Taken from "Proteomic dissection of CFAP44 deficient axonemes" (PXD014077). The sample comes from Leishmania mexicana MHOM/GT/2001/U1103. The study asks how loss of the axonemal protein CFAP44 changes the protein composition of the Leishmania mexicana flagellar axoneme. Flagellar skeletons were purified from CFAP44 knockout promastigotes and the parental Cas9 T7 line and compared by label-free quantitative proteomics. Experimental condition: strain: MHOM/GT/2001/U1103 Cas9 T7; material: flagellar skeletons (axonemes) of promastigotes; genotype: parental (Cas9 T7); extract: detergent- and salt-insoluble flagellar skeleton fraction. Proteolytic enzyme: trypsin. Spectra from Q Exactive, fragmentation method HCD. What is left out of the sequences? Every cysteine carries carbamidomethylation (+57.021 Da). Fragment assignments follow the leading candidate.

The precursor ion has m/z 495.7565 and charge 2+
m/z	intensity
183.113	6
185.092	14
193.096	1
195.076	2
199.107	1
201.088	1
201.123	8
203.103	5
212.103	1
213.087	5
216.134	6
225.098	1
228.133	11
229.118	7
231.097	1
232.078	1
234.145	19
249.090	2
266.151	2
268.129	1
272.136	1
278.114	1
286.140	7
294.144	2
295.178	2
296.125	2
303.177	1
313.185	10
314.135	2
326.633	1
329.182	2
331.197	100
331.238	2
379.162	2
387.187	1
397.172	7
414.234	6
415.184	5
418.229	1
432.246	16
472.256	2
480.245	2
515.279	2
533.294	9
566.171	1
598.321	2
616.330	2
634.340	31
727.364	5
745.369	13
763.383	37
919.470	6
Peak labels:
634.340,y5
763.383,y6 +E
228.133,b2 +QV
598.321,b5 +EQL
745.369,b6 +M[Oxidation]
727.364,b6-H2O
329.182,a3
Hits:
- QVEQLM[Oxidation]AR, good, 95%
Elemental formula: C40H71N13O14S
Calculated mass: 989.4964 Da
Share of listed intensity explained: 26%
Bond coverage: 4 of 7
Protein match: Uncharacterized protein (LMXM_06_0330, E9AKR1)
Species: Leishmania mexicana
Order taken from the database: Q1-V2, Q4-L5, A7-R8